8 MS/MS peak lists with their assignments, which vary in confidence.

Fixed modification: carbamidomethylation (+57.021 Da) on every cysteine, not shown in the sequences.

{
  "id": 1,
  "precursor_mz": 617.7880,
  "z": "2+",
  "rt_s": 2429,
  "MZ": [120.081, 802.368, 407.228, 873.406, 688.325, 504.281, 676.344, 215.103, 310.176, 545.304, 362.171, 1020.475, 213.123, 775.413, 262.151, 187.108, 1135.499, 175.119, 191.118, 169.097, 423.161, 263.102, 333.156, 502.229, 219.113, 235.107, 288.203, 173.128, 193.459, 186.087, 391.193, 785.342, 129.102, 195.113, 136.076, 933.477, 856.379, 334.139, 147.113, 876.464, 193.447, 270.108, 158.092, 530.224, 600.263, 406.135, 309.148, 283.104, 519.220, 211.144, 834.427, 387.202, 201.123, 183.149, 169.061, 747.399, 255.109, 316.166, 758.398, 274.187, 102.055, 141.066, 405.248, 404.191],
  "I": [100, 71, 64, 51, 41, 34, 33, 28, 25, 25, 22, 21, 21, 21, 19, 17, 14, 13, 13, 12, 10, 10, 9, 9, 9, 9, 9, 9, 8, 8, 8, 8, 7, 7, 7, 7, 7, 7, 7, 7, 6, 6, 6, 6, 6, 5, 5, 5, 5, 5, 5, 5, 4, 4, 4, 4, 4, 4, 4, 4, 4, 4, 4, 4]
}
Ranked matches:
* VDFANAPEESR [99%]
Calculated mass: 1233.5626 Da
Bonds covered: 9 of 10
Protein match: Serpin B3 (SERPINB3, P29508)
Identified fragments: immonium F (120.08) | y7 (802.37) | y8 (873.41) | y6 (688.33) | b2 (215.10) | b3 (362.17) | y9 (1020.48) | y2 (262.15) | a2 (187.11) | y10 (1135.50) | y1 (175.12) | int. FA-28 (191.12) | int. AP (169.10) | int. DF (263.10) | int. FAN (333.16) | y4-18 (502.23) | int. FA (219.11) | int. DF-28 (235.11) | int. AN (186.09) | y3 (391.19) | y7-17 (785.34) | y8-17 (856.38) | int. DFA (334.14) | y1-17 (158.09) | b5-17 (530.22) | y5-17 (600.26) | y5(2+) (309.15) | immonium E (102.06) | int. FANA (404.19)

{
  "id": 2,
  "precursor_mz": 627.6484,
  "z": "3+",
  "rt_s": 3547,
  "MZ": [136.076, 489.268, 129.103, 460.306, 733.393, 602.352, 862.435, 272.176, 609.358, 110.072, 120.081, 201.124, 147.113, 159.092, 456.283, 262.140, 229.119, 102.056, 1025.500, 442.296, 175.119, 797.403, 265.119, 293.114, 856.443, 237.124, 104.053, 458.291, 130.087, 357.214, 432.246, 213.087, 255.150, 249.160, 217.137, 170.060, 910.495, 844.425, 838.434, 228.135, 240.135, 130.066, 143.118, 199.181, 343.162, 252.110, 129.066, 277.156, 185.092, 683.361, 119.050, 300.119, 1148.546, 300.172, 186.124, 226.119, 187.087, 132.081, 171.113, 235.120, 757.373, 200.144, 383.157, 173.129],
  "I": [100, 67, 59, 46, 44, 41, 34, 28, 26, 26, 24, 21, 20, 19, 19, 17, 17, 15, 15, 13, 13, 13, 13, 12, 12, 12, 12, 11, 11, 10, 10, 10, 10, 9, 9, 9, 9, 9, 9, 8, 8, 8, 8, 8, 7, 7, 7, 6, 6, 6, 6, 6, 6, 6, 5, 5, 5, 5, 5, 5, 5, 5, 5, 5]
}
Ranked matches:
* VEKVPDSTYEMIGGLDK [99%]
Calculated mass: 1879.9237 Da
Bonds covered: 11 of 16
Protein match: 26S proteasome regulatory subunit 8 (PSMC5, P62195)
Identified fragments: immonium Y (136.08) | y5 (489.27) | y1-18 (129.10) | y7 (733.39) | y6 (602.35) | y8 (862.44) | a2 (201.12) | y1 (147.11) | b4 (456.28) | y2 (262.14) | b2 (229.12) | immonium E (102.06) | y9 (1025.50) | int. TY (265.12) | int. YE (293.11) | b8 (856.44) | int. TY-28 (237.12) | immonium M (104.05) | y1-17 (130.09) | b3 (357.21) | y4 (432.25) | int. PD (213.09) | y8-18 (844.43) | b8-18 (838.43) | int. IGG (228.14) | int. IG-28 (143.12) | int. GGLD (343.16) | int. PD-28 (185.09) | int. PDS (300.12) | b10 (1148.55) | int. IG (171.11)

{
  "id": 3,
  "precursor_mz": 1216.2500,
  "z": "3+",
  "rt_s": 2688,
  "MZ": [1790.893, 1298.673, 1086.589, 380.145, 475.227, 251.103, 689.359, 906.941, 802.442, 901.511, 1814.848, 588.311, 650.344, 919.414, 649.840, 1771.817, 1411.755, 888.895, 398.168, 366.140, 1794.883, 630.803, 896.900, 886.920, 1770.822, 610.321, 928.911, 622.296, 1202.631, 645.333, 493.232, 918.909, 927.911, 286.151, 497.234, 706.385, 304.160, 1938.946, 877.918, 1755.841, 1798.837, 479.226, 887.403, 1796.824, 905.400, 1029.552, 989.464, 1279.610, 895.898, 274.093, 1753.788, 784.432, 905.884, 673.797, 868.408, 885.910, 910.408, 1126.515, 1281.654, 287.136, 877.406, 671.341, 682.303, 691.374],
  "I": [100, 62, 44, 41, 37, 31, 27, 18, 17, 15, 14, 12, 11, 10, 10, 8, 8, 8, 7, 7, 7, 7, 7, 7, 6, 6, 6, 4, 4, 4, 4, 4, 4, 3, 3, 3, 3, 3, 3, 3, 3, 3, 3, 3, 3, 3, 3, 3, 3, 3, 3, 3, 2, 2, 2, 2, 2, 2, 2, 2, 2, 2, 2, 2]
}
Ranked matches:
* DFEQEM(+15.99)ATVASSSSLEKSYELPDGQVITIGNER [90%]
Calculated mass: 3645.6992 Da
Bonds covered: 10 of 32
Protein match: POTE ankyrin domain family member F (POTEF, A5A3E0)
Identified fragments: y16 (1790.89) | y12 (1298.67) | y10 (1086.59) | int. SYE (380.15) | y4 (475.23) | int. SY (251.10) | y6 (689.36) | y7 (802.44) | y8 (901.51) | y5 (588.31) | y12(2+) iso1 (650.34) | y12(2+) (649.84) | y13 (1411.76) | int. PDGQ (398.17) | int. PDGQVI (610.32) | b17(2+) (928.91) | int. SYEL (493.23) | y2-18 (286.15) | int. PDGQV (497.23) | y13(2+) (706.39) | y2 (304.16) | y7-18 (784.43) | y12-17 (1281.65) | y2-17 (287.14)

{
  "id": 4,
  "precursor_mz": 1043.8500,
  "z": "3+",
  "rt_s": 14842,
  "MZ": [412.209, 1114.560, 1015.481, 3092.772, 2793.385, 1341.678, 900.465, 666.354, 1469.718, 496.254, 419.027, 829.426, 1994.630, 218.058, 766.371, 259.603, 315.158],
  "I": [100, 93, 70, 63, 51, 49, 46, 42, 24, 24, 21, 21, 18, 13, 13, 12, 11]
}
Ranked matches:
* PPTYN(+0.98)KTNKFTYGFQNIVDAYGIGTYR [35%]
* PPTYNKTN(+0.98)KFTYGFQNIVDAYGIGTYR [35%]
* PPTYNKTNKFTYGFQNIVDAYGIGTYR at M+1 [10%]
* PPTYNKTNKFTYGFQ(+0.98)NIVDAYGIGTYR [10%]
Protein match: V-type proton ATPase 116 kDa subunit a 1 (ATP6V0A1, Q93050)
Identified fragments (first sequence): y10 (1114.56) | y9 (1015.48) | y12 (1341.68) | y8 (900.47) | y6 (666.35) | y13 (1469.72) | y4 (496.25) | y7 (829.43)

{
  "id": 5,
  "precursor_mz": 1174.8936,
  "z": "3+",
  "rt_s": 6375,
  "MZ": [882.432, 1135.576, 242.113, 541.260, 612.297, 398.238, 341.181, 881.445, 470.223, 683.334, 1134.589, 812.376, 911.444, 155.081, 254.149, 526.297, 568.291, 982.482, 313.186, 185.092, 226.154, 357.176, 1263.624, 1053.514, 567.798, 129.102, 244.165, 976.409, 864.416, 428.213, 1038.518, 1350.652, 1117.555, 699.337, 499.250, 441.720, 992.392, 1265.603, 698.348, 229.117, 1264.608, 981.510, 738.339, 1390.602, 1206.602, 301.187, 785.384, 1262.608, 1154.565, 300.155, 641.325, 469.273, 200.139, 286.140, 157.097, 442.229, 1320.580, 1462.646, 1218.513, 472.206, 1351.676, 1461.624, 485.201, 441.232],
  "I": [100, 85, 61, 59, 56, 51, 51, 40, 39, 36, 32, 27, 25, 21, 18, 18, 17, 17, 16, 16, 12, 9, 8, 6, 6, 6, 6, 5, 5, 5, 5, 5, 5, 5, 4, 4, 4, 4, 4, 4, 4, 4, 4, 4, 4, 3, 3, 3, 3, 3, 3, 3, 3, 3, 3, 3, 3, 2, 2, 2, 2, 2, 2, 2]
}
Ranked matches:
* (+42.01)-MAAGVEAAAEVAATEIKMEEESGAPGVPSGNGAPGPK [60%]
Identified fragments: y4 (398.24) | y10 (881.45) | y13 (1134.59) | y6 (526.30) | y2-18 (226.15) | y13(2+) (567.80) | y1-18 (129.10) | y2 (244.17) | y10-17 (864.42) | y13-17 (1117.56) | y3 (301.19) | y5 (469.27)

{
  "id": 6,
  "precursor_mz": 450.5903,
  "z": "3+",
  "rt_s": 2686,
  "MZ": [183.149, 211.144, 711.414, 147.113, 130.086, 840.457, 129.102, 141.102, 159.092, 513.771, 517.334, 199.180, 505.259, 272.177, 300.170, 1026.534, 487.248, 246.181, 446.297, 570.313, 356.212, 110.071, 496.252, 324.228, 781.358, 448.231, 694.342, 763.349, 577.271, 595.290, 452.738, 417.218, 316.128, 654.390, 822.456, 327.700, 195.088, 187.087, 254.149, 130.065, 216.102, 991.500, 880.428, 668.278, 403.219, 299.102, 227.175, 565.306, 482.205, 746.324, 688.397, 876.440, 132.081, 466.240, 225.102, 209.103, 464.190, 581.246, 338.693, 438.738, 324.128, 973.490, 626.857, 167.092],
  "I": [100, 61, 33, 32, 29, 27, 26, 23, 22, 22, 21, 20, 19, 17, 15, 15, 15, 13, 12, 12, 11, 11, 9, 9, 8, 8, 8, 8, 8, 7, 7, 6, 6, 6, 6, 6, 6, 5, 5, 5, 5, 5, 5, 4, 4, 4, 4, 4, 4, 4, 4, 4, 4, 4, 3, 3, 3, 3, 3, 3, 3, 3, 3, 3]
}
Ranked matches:
* PLIWEGHASIVK [99%]
Calculated mass: 1348.7503 Da
Bonds covered: 11 of 11
Protein match: L-serine dehydratase/L-threonine deaminase (SDS, P20132)
Identified fragments: a2 (183.15) | b2 (211.14) | y7 (711.41) | y1 (147.11) | y1-17 (130.09) | y8 (840.46) | y1-18 (129.10) | immonium W (159.09) | y9(2+) (513.77) | y5 (517.33) | int. LI-28 (199.18) | y9-17(2+) (505.26) | int. IW-28 (272.18) | int. IW (300.17) | y9 (1026.53) | b9-18(2+) (487.25) | y2 (246.18) | y4 (446.30) | y10(2+) (570.31) | y7(2+) (356.21) | immonium H (110.07) | b9(2+) (496.25) | b3 (324.23) | b8(2+) (452.74) | b7(2+) (417.22) | int. WE (316.13) | y6 (654.39) | y6(2+) (327.70) | int. GH (195.09) | b9 (991.50) | int. LI (227.18) | int. HA (209.10) | int. EGH (324.13) | b9-18 (973.49) | y11(2+) (626.86) | int. GH-28 (167.09)

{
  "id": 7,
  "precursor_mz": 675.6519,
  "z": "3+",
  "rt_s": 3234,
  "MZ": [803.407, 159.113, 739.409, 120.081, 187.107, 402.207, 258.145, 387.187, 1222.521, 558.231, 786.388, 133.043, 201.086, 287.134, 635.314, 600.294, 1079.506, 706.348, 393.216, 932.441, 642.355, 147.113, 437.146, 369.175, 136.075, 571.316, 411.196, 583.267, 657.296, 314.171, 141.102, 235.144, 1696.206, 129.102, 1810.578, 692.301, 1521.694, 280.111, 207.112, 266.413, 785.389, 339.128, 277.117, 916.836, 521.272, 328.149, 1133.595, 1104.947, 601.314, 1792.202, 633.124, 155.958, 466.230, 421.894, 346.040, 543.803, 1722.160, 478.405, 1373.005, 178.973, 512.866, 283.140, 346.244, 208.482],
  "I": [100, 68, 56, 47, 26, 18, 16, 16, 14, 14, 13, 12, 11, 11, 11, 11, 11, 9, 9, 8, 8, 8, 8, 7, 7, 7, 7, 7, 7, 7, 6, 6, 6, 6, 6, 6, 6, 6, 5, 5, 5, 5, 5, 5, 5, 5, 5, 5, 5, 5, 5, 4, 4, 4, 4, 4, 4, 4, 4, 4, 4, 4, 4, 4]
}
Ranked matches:
* SVAEITNACFEPANQM(+15.99)VK [99%]
Calculated mass: 2023.9343 Da
Bonds covered: 13 of 17
Identified fragments: y7 (803.41) | a2 (159.11) | y7-64 (739.41) | immonium F (120.08) | b2 (187.11) | y7(2+) (402.21) | b3 (258.15) | b4 (387.19) | b11 (1222.52) | int. PANQM(+15.99) (558.23) | b8 (786.39) | immonium C(cam) (133.04) | int. AE (201.09) | int. TNA (287.13) | y5 (635.31) | y9 (1079.51) | y6 (706.35) | y3 (393.22) | y8 (932.44) | y6-64 (642.36) | y1 (147.11) | int. CFE (437.15) | b4-18 (369.18) | y5-64 (571.32) | int. PANQ (411.20) | int. PANQM(+15.99)V (657.30) | int. AEI (314.17) | y1-18 (129.10) | int. FE (277.12) | y4 (521.27) | b6 (601.31) | int. PAN (283.14)

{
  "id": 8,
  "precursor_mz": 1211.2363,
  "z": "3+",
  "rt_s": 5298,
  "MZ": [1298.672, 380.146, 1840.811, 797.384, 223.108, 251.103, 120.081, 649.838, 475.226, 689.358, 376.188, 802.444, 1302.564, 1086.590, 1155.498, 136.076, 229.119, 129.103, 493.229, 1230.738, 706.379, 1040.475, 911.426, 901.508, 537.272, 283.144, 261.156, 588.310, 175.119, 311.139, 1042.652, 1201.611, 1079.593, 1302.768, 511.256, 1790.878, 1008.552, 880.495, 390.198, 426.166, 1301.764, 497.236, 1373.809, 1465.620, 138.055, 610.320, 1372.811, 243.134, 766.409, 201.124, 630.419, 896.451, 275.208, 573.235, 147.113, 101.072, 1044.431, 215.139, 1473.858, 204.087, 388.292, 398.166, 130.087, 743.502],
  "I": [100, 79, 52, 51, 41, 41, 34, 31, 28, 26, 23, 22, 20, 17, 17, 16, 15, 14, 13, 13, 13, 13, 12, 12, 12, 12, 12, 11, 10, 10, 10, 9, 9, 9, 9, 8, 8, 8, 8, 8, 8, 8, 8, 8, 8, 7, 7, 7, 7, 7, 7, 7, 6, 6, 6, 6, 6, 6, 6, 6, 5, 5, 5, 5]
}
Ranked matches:
* DFEQ(+0.98)EMATVASSSSLEKSYELPDGQVITIGNER [80%]
* DFEQEMATVASSSSLEKSYELPDGQVITIGNER at M+1 [10%]
Protein match: POTE ankyrin domain family member F (POTEF, A5A3E0)
Identified fragments (first sequence): y12 (1298.67) | int. SYE (380.15) | immonium F (120.08) | y12(2+) (649.84) | y4 (475.23) | y6 (689.36) | y7 (802.44) | y10 (1086.59) | immonium Y (136.08) | int. SYEL (493.23) | y13(2+) (706.38) | y8 (901.51) | y5 (588.31) | y1 (175.12) | y11 (1201.61) | y16 (1790.88) | int. PDGQV (497.24) | int. PDGQVI (610.32) | immonium Q (101.07) | int. PDGQ (398.17)

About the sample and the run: The sample comes from Homo sapiens. Fragmentation method: HCD.